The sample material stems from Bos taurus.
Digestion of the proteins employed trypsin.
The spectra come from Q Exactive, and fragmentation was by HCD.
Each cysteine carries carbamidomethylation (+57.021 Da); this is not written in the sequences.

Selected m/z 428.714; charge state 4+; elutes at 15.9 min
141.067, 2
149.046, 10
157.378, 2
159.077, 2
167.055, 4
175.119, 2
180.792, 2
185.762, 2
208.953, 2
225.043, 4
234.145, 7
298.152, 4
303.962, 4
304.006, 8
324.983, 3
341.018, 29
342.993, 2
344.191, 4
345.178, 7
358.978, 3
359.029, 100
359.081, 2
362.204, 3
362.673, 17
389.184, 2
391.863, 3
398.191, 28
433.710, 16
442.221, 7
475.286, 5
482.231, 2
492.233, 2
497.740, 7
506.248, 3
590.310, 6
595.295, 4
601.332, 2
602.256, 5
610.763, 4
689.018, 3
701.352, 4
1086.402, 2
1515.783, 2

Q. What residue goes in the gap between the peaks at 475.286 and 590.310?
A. The gap equals 115.024 and corresponds to aspartate (D), which has a residue mass of 115.027.

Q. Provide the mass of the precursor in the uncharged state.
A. Applying (m/z − 1.00728) × 4 yields 1710.827 Da.

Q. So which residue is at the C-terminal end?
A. Lysine, K.

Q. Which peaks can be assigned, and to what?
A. {"234.145": "y2", "298.152": "b5++", "344.191": "y3-H2O", "345.178": "y3-NH3", "362.204": "y3", "362.673": "b6++", "389.184": "b7-H2O++", "398.191": "b7++", "433.710": "b8++", "475.286": "y4", "497.740": "b9++", "590.310": "y5", "595.295": "b5", "610.763": "b11-NH3++", "701.352": "y6-NH3"}

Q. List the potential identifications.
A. RTAEHEAAQQDLQSK (99%)